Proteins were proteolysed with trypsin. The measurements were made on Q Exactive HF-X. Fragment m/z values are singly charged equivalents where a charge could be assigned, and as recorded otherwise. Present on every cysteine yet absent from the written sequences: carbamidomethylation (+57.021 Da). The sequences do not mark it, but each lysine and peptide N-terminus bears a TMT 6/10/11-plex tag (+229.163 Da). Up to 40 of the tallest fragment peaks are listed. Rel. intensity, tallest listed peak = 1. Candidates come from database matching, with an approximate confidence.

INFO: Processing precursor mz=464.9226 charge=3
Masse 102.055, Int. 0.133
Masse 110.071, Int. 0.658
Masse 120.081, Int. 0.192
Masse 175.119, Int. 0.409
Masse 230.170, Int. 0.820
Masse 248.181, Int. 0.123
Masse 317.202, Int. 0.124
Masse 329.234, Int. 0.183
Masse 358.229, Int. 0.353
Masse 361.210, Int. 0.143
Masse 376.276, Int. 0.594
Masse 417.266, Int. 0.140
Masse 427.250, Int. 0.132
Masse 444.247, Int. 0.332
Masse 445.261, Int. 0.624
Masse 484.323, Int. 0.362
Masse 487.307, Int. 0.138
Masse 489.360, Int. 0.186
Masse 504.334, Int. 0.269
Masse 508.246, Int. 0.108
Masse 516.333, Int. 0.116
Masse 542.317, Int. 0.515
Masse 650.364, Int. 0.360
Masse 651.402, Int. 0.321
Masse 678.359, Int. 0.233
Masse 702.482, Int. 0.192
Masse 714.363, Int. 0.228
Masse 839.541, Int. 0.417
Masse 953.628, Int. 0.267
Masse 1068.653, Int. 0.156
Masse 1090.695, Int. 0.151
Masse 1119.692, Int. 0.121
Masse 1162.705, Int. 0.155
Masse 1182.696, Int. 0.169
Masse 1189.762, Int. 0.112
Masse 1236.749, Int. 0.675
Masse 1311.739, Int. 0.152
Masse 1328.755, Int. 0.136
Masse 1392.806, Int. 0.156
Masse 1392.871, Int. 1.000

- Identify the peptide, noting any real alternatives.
  MM(ox)PHFQK
Match confidence: very strong

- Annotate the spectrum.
  110.07 -> imm H, 120.08 -> imm F, 230.17 -> cleaved tag, 361.21 -> b1, 376.28 -> y1, 444.25 -> b2-CH4SO, 487.31 -> y2-NH3, 504.33 -> y2, 508.25 -> b2, 651.40 -> y3, 678.36 -> b4-CH4SO

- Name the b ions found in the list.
  b1 and b2.